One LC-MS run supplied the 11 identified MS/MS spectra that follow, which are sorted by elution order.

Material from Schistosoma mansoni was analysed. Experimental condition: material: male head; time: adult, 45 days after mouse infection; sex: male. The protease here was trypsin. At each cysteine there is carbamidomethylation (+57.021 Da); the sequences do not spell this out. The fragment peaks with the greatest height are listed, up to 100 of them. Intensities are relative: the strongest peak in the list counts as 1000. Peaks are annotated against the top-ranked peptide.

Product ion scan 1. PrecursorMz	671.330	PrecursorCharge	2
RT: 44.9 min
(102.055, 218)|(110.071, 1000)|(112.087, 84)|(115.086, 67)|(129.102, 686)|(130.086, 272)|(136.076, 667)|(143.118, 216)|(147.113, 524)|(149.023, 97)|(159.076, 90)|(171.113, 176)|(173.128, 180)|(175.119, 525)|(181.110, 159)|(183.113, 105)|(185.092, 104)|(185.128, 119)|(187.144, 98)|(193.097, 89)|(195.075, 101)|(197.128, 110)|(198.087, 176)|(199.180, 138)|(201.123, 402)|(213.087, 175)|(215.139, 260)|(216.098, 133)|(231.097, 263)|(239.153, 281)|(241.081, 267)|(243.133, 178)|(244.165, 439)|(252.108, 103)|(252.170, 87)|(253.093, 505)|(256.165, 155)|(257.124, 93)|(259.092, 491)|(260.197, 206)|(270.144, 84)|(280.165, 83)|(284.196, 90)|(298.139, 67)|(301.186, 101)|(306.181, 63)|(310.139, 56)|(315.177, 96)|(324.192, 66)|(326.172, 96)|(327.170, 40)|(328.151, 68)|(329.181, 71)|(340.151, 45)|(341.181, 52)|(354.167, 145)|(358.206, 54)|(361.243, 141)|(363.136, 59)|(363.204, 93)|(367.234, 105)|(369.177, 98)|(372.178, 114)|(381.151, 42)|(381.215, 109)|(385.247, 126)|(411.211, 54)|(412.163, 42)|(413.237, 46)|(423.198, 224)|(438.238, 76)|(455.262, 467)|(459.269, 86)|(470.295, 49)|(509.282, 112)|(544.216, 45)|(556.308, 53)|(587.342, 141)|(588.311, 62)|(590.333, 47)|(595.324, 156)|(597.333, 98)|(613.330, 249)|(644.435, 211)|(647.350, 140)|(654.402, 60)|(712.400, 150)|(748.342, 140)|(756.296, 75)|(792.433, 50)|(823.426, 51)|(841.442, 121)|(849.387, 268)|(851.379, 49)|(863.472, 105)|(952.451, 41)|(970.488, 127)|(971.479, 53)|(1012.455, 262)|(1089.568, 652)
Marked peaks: 147.113 [y1+]; 244.165 [y2+]; 358.206 [y3+]; 455.262 [y4+]; 556.308 [y5+]; 613.330 [y6+]; 712.400 [y7+]; 841.442 [y8+]; 970.488 [y9+]; 259.092 [b2+]; 372.178 [b3+]; 129.102 [y1-H2O+]; 130.086 [y1-NH3+]; 341.181 [y3-NH3+]; 438.238 [y4-NH3+]; 595.324 [y6-H2O+]; 823.426 [y8-H2O+]; 241.081 [b2-H2O+]; 354.167 [b3-H2O+]; 102.055 [a1+]; 231.097 [a2+]
Leading candidate: EEIEEVGTPNPK - 99%
Modified residues: none; Calculated mass: 1340.6460 Da; Share of listed intensity explained: 30%; Bond coverage: 10 of 11; Protein: Adducin related protein (G4V7X9); Measured neutral mass: 1340.645 Da

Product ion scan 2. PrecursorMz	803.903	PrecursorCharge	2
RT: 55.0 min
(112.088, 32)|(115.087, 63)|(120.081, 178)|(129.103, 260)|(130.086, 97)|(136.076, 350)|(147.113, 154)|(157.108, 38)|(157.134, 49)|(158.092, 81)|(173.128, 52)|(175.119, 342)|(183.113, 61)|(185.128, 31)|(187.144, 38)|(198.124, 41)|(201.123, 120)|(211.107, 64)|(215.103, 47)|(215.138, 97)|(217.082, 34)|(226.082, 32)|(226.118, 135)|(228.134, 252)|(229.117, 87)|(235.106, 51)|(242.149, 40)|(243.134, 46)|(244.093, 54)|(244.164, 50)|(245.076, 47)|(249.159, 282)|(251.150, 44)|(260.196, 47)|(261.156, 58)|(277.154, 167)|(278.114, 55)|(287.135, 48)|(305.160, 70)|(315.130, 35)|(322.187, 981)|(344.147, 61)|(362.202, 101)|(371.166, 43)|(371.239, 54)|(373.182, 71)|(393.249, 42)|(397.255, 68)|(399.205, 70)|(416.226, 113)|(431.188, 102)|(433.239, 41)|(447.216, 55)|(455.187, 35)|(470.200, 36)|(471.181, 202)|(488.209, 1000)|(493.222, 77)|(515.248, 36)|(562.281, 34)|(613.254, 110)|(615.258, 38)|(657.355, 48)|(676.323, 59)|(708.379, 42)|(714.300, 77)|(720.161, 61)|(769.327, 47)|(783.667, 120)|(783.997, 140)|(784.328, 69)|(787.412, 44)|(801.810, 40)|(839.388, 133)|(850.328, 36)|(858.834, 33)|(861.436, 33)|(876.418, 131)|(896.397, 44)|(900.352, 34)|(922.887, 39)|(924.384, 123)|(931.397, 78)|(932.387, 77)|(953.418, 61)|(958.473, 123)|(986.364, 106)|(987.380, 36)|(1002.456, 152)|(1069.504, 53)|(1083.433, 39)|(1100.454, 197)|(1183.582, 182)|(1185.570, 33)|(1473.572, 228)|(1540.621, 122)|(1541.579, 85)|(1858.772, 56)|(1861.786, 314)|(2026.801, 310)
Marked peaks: 147.113 [y1+]; 260.196 [y2+]; 397.255 [y3+]; 708.379 [y6+]; 958.473 [y8+]; 1183.582 [y10+]; 277.154 [b2+]; 129.103 [y1-H2O+]; 130.086 [y1-NH3+]; 1069.504 [y9-NH3+]; 249.159 [a2+]; 120.081 [F immonium]; 136.076 [Y immonium]
Leading candidate: IYFPQSYSSHHLK - 99%
Modified residues: none; Calculated mass: 1605.7940 Da; Share of listed intensity explained: 19%; Bond coverage: 7 of 12; Measured neutral mass: 1605.791 Da

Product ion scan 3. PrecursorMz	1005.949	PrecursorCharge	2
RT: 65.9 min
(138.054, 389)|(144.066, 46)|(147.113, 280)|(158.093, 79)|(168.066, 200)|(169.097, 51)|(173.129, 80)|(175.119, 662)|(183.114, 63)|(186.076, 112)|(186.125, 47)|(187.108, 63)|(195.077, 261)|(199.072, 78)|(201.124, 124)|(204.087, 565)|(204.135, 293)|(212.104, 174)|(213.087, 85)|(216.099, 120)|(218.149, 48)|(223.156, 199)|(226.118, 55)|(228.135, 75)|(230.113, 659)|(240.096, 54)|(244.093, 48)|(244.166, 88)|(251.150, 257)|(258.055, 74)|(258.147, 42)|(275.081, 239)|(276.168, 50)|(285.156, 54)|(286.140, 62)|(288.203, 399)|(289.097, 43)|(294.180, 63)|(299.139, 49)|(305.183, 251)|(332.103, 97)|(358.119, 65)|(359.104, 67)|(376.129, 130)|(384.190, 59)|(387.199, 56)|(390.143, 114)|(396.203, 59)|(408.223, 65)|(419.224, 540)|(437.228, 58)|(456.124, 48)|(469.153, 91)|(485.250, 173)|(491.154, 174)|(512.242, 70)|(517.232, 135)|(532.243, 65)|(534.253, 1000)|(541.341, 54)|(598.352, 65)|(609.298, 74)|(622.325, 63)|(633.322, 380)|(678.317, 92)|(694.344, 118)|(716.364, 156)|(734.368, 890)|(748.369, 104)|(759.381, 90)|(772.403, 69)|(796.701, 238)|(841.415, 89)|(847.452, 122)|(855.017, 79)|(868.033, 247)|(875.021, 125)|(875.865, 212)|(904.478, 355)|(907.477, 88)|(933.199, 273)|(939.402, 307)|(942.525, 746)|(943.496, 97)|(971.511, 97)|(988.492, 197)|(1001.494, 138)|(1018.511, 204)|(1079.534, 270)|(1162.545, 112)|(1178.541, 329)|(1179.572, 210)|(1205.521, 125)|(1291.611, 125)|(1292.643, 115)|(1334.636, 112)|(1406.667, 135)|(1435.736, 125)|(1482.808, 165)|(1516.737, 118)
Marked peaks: 147.113 [y1+]; 204.135 [y2+]; 305.183 [y3+]; 419.224 [y4+]; 534.253 [y5+]; 633.322 [y6+]; 734.368 [y7+]; 847.452 [y8+]; 904.478 [y9+]; 1018.511 [y10+]; 1178.541 [y11+]; 1291.611 [y12+]; 1406.667 [y13+]; 230.113 [b2+]; 390.143 [b3+]; 186.125 [y2-H2O+]; 187.108 [y2-NH3+]; 517.232 [y5-NH3+]; 716.364 [y7-H2O+]; 1001.494 [y10-NH3+]; 212.104 [b2-H2O+]; 213.087 [b2-NH3+]; 285.156 [NGL internal]; 332.103 [CNG internal]; 358.119 [CNT-H2O internal]; 376.129 [CNT internal]; 491.154 [CNTD internal]
Leading candidate: TQCNTDLCNGLTVDNTGK - 99%
Modified residues: only the fixed ones; Calculated mass: 2009.8783 Da; Share of listed intensity explained: 40%; Bond coverage: 15 of 17; Measured neutral mass: 2009.883 Da

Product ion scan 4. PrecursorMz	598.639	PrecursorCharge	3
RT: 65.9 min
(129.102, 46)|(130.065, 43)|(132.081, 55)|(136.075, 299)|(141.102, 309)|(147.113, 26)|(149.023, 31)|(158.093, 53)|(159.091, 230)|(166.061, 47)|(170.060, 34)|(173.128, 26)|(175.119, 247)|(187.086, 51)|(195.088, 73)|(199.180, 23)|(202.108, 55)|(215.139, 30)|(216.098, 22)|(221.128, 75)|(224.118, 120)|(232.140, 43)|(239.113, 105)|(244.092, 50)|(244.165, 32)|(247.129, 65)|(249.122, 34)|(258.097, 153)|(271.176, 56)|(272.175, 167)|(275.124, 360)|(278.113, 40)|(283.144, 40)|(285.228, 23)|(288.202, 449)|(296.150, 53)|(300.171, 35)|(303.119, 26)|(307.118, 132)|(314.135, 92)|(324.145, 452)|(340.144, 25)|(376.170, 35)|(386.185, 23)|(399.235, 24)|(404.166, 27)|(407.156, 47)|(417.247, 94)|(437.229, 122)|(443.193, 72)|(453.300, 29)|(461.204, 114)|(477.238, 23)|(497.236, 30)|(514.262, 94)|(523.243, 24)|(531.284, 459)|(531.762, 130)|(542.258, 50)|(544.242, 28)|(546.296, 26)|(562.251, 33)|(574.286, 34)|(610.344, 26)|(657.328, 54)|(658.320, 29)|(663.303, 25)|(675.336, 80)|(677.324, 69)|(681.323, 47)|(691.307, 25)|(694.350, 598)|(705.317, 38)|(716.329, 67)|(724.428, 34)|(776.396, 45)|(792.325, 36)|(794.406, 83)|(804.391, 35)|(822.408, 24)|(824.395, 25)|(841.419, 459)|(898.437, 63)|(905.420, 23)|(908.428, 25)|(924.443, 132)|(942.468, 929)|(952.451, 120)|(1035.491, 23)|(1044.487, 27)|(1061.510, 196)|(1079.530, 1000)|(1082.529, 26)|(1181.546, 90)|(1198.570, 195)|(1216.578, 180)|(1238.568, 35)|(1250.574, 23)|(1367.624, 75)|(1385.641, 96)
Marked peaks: 175.119 [y1+]; 288.202 [y2+]; 417.247 [y3+]; 546.296 [y4+]; 677.324 [y5+]; 461.204 [y7++]; 574.286 [y9++]; 158.093 [y1-NH3+]; 271.176 [y2-NH3+]; 399.235 [y3-H2O+]; 136.075 [Y immonium]
Leading candidate: VDYLRLLDEMEELR - 90%
Modified residues: none; Calculated mass: 1792.9029 Da; Share of listed intensity explained: 13%; Bond coverage: 7 of 13; Protein: Pericentrin, putative (A0A5K4F3S4); Measured neutral mass: 1792.895 Da

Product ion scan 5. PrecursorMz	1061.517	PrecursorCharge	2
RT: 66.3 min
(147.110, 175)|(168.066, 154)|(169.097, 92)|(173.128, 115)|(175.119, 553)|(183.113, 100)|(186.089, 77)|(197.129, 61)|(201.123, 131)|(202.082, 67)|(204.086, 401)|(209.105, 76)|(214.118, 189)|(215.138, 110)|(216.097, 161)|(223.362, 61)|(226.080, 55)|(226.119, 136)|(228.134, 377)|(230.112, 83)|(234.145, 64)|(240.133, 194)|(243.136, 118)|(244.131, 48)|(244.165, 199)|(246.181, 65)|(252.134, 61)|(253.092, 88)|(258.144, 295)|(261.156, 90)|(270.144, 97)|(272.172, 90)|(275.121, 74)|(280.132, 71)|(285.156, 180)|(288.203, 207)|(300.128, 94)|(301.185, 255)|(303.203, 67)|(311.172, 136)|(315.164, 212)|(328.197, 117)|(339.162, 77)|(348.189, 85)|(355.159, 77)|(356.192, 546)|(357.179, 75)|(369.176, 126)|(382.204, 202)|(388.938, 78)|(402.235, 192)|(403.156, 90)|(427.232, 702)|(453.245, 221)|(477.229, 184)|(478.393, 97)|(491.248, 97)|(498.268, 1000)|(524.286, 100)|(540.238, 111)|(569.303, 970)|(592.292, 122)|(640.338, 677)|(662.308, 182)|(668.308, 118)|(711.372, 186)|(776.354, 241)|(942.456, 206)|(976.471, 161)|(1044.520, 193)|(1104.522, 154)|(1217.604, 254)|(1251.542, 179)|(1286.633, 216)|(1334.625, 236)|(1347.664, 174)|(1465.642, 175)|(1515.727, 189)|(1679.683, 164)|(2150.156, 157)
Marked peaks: 147.110 [y1+]; 234.145 [y2+]; 477.229 [y4+]; 662.308 [y6+]; 776.354 [y7+]; 976.471 [y9+]; 1104.522 [y10+]; 1217.604 [y11+]; 228.134 [b2+]; 315.164 [b3+]
Leading candidate: LNSSSSTVEIQSINNANESK - 90%
Modified residues: none; Calculated mass: 2121.0186 Da; Share of listed intensity explained: 13%; Bond coverage: 10 of 19; Protein: Dynactin subunit 4 (G4VLH7); Measured neutral mass: 2121.019 Da

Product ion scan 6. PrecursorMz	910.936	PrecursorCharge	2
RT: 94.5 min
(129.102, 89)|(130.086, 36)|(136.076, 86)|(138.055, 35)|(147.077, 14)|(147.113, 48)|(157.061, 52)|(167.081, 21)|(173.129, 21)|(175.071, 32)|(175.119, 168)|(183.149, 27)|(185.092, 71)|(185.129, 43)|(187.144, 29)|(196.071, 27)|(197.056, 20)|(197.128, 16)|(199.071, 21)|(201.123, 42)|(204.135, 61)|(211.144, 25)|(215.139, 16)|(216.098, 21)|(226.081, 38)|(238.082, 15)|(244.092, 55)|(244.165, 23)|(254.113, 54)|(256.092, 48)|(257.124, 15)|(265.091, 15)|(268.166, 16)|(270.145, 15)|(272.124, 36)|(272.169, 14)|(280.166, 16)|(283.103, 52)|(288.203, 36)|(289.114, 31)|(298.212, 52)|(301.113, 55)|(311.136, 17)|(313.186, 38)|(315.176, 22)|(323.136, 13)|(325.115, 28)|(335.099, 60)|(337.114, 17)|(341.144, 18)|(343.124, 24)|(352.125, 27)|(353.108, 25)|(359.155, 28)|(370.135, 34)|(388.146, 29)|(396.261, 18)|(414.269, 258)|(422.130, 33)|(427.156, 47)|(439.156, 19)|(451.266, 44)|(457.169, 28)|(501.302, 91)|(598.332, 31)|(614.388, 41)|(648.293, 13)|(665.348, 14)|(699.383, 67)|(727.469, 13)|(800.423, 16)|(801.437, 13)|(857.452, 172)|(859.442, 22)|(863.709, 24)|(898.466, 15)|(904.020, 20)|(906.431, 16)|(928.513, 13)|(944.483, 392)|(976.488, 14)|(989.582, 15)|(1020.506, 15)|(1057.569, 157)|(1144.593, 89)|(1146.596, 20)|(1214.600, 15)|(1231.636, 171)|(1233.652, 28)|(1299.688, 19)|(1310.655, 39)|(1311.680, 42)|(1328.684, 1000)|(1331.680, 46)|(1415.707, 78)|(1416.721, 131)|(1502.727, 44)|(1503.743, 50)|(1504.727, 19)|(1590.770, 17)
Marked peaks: 175.119 [y1+]; 288.203 [y2+]; 451.266 [y3+]; 598.332 [y4+]; 699.383 [y5+]; 800.423 [y6+]; 857.452 [y7+]; 944.483 [y8+]; 1057.569 [y9+]; 1144.593 [y10+]; 1231.636 [y11+]; 1328.684 [y12+]; 1415.707 [y13+]; 1214.600 [y11-NH3+]; 301.113 [b4-H2O+]; 388.146 [b5-H2O+]; 147.077 [SS-CO internal]; 157.061 [SS-H2O internal]; 167.081 [SP-H2O internal]; 173.129 [SL-CO internal]; 175.071 [SS internal]; 185.092 [SP internal]; 201.123 [SL internal]; 254.113 [SSP-H2O internal]; 272.124 [SSP internal]; 311.136 [FY internal]; 359.155 [SSSP internal]; 136.076 [Y immonium]; 1416.721 [y13+ isotope]
Leading candidate: GSSSSSPSSLSGTTFYIR - 99%
Modified residues: none; Calculated mass: 1819.8588 Da; Share of listed intensity explained: 58%; Bond coverage: 13 of 17; Protein: Vacuolar protein-sorting-associated protein 36 (G4VK07); Measured neutral mass: 1819.857 Da

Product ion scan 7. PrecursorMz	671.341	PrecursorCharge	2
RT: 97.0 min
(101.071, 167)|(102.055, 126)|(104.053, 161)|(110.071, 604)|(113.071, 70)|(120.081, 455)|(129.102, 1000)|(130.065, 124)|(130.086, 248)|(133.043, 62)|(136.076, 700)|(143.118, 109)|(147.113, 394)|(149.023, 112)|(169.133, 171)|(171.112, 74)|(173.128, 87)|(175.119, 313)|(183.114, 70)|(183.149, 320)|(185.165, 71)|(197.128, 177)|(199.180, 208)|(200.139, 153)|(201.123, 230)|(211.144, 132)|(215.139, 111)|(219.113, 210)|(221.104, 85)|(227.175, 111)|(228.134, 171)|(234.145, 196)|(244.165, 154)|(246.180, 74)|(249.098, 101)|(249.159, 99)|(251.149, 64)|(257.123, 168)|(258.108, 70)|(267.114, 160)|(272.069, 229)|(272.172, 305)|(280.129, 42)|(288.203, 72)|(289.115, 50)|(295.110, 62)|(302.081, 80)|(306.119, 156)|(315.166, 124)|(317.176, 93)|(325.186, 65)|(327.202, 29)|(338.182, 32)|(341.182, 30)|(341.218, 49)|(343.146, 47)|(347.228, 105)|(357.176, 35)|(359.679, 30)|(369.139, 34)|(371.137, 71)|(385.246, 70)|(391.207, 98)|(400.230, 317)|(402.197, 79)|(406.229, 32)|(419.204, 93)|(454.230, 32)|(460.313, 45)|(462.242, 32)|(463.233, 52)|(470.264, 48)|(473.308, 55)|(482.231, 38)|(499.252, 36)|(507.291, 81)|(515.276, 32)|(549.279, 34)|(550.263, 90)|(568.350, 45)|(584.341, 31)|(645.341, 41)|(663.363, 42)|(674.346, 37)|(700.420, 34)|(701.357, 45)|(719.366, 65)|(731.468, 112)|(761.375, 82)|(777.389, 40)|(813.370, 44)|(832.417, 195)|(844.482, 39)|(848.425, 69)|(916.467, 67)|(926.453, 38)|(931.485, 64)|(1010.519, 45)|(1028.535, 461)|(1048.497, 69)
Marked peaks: 147.113 [y1+]; 246.180 [y2+]; 473.308 [y4+]; 272.069 [b2+]; 371.137 [b3+]; 129.102 [y1-H2O+]; 130.086 [y1-NH3+]; 343.146 [a3+]; 101.071 [Q immonium]; 102.055 [E immonium]; 133.043 [C(cam) immonium]
Leading candidate: (pyro)-QCVQEQINIVK - 90%
Modified residues: cyclisation to pyroglutamate on the N-terminus; Calculated mass: 1340.6758 Da; Share of listed intensity explained: 19%; Bond coverage: 5 of 10; Protein: Putative l-lactate dehydrogenase (G4VRF8); Measured neutral mass: 1340.667 Da
Likely co-fragmented peptide: PLSSNLLMKPVASSSVEPR (3+), giving 175.119 [y1+]; 211.144 [b2+]; 272.172 [y2+]; 499.252 [b5+]; 674.346 [y6+]; 761.375 [y7+]; 832.417 [y8+]; 931.485 [y9+]; 1028.535 [y10+]

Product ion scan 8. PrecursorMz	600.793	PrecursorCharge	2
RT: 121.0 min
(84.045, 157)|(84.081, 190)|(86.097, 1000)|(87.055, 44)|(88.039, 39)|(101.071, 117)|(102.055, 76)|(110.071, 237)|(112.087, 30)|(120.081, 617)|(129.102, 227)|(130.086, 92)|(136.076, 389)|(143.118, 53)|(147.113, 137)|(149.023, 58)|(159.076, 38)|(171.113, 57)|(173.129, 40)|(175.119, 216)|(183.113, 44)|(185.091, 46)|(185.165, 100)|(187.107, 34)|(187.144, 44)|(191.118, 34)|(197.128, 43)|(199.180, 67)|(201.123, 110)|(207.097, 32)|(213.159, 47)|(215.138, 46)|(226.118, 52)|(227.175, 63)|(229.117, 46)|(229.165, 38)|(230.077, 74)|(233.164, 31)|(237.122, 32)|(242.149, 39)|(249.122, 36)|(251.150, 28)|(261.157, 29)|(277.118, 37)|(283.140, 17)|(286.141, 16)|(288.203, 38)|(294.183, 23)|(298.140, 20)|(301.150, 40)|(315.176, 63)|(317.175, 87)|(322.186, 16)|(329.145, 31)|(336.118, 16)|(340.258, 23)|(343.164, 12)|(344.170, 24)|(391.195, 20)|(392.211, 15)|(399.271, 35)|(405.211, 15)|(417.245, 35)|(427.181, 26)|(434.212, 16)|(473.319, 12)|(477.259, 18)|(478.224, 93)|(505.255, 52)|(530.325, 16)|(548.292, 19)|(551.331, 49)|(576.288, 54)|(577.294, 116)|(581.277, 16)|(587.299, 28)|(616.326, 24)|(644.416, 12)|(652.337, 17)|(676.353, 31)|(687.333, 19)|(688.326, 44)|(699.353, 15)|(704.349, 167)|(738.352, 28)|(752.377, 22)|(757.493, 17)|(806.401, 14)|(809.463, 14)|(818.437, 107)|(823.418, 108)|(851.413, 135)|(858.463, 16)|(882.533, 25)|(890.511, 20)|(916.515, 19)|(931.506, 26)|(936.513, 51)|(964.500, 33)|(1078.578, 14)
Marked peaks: 147.113 [y1+]; 294.183 [y2+]; 752.377 [y6+]; 336.118 [b3+]; 129.102 [y1-H2O+]; 130.086 [y1-NH3+]; 405.211 [y3-H2O+]; 88.039 [a1+]; 84.045 [E-H2O immonium]; 84.081 [K-NH3 immonium]; 86.097 [L/I immonium]; 102.055 [E immonium]; 120.081 [F immonium]; 136.076 [Y immonium]
Leading candidate: DGYITLDEFK - 90%
Modified residues: none; Calculated mass: 1199.5710 Da; Share of listed intensity explained: 43%; Bond coverage: 4 of 9; Protein: 16 kDa calcium-binding protein (A0A5K4FCQ4); Measured neutral mass: 1199.571 Da

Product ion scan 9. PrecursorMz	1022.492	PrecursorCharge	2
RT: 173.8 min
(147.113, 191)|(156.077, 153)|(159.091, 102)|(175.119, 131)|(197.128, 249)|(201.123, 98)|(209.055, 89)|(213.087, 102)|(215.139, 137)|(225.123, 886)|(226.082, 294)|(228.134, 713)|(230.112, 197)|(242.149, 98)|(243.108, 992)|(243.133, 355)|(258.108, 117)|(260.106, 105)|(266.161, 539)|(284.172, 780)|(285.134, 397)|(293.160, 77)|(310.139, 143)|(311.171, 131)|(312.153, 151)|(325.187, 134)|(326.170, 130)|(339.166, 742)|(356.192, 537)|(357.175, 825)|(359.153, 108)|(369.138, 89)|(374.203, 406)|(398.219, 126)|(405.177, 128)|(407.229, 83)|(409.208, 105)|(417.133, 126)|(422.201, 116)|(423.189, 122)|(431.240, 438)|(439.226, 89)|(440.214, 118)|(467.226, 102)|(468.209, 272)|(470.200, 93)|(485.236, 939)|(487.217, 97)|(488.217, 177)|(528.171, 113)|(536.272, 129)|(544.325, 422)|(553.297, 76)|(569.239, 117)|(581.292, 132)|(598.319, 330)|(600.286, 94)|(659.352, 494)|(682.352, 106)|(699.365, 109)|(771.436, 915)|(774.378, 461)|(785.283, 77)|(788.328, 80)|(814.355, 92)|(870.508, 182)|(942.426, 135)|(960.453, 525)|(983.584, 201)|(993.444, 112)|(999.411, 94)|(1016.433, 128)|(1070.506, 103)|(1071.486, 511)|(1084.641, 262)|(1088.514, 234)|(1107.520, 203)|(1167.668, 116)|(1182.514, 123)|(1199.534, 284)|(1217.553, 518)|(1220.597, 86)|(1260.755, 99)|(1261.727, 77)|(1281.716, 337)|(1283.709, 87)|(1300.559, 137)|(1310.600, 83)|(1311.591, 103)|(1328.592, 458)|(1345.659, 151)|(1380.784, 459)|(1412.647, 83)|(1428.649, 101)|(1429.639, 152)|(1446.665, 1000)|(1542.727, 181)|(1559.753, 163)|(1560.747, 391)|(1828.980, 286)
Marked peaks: 147.113 [y1+]; 284.172 [y2+]; 431.240 [y3+]; 544.325 [y4+]; 659.352 [y5+]; 774.378 [y6+]; 960.453 [y7+]; 1088.514 [y8+]; 1217.553 [y9+]; 1446.665 [y11+]; 1559.753 [y12+]; 243.133 [b2+]; 357.175 [b3+]; 485.236 [b4+]; 598.319 [b5+]; 699.365 [b6+]; 266.161 [y2-H2O+]; 1070.506 [y8-H2O+]; 1071.486 [y8-NH3+]; 1328.592 [y10-NH3+]; 1428.649 [y11-H2O+]; 1429.639 [y11-NH3+]; 1542.727 [y12-NH3+]; 225.123 [b2-H2O+]; 339.166 [b3-H2O+]; 467.226 [b4-H2O+]; 468.209 [b4-NH3+]; 581.292 [b5-NH3+]; 215.139 [a2+]; 228.134 [IN internal]; 230.112 [TQ internal]; 242.149 [QL internal]; 243.108 [NQ internal]; 258.108 [QE internal]; 285.134 [FH internal]; 356.192 [INQ internal]; 359.153 [TQE internal]; 398.219 [LFH internal]; 487.217 [TQEQ internal]; 159.091 [W immonium]
Leading candidate: (ac)-SINQLTQEQWDDLFHK - 99%
Modified residues: acetylation on the N-terminus; Calculated mass: 2042.9698 Da; Share of listed intensity explained: 62%; Bond coverage: 14 of 15; Measured neutral mass: 2042.969 Da

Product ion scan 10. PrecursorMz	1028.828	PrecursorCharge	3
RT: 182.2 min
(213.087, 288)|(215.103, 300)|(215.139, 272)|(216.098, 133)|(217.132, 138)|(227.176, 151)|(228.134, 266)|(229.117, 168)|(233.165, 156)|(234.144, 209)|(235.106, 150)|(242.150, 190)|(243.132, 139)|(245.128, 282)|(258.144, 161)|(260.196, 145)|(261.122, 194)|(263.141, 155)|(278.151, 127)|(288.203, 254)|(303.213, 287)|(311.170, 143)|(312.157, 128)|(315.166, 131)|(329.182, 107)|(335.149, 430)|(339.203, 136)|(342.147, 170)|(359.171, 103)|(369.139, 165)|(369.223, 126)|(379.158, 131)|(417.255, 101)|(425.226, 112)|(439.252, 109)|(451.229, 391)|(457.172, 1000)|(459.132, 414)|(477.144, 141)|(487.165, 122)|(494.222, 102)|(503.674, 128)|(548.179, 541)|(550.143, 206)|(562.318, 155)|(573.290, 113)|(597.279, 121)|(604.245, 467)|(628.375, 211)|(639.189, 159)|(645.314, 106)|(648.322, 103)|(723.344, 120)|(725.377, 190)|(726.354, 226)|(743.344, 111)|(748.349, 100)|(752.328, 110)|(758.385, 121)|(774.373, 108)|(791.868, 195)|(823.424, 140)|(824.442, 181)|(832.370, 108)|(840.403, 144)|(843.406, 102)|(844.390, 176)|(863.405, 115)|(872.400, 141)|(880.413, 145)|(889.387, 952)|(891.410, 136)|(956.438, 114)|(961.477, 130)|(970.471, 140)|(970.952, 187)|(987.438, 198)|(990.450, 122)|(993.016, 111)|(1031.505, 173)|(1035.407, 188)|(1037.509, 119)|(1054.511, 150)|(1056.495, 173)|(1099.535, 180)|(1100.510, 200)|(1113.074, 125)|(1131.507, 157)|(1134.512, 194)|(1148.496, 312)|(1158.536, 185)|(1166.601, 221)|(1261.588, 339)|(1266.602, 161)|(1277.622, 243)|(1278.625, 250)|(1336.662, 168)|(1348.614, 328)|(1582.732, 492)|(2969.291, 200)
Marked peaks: 234.144 [y2+]; 562.318 [y5+]; 725.377 [y6+]; 824.442 [y7+]; 1166.601 [y10+]; 261.122 [b2+]; 774.373 [b7+]; 889.387 [b8+]; 1099.535 [b10+]; 1277.622 [y11-NH3+]; 1278.625 [y11-NH3+ isotope]
Leading candidate: YPVIEGDDPIQAETDFQNDIVYSQLSK - 90%
Modified residues: none; Calculated mass: 3083.4611 Da; Share of listed intensity explained: 14%; Bond coverage: 9 of 26; Protein: SBF2 domain-containing protein (G4M0L4); Measured neutral mass: 3083.462 Da

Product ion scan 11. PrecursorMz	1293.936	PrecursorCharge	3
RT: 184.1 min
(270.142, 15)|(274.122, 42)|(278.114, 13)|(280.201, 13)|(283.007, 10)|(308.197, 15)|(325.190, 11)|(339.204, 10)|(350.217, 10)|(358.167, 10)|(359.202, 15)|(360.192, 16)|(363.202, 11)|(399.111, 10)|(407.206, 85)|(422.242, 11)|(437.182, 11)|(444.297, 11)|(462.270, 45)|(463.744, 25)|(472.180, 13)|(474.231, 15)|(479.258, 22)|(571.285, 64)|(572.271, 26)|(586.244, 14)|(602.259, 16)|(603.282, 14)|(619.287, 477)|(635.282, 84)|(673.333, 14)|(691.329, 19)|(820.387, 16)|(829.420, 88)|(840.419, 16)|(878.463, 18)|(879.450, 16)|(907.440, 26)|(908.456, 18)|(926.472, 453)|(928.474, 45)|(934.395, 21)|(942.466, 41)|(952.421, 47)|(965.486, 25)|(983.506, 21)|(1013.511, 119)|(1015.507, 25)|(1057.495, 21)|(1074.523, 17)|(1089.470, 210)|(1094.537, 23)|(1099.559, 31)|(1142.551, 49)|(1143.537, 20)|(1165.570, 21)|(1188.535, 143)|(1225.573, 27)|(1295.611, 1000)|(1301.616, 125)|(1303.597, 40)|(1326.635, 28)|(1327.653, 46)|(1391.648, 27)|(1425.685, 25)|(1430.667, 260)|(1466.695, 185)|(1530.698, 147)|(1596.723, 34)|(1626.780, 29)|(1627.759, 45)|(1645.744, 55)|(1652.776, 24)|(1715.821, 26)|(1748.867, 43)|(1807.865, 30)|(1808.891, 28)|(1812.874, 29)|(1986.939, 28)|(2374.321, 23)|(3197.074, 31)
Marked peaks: 407.206 [y3+]; 619.287 [y5+]; 829.420 [y7+]; 926.472 [y8+]; 463.744 [y8++]; 1013.511 [y9+]; 1142.551 [y10+]; 1225.573 [y22++]; 952.421 [b8+]; 1089.470 [b9+]; 1188.535 [b10+]; 1301.616 [b11+]; 1430.667 [b12+]; 1626.780 [b14+]; 1143.537 [b20++]; 602.259 [y5-NH3+]; 908.456 [y8-H2O+]; 1326.635 [y12-CH4SO+]; 1530.698 [y14-CH4SO+]; 934.395 [b8-H2O+]; 1986.939 [b17-H2O+]; 274.122 [CI internal]; 278.114 [YN internal]; 308.197 [PPI internal]; 339.204 [PAIG internal]; 350.217 [HVI internal]; 360.192 [PVY internal]; 479.258 [HVIE internal]
Leading candidate: DTDCITFVHVIEPVYNTPAIGM(ox)TM(ox)ESPPIPDMTR - 90%
Modified residues: oxidation on M22 and oxidation on M24; Calculated mass: 3878.7875 Da; Share of listed intensity explained: 51%; Bond coverage: 13 of 33; Protein: Putative universal stress protein (G4VIW9); Measured neutral mass: 3878.786 Da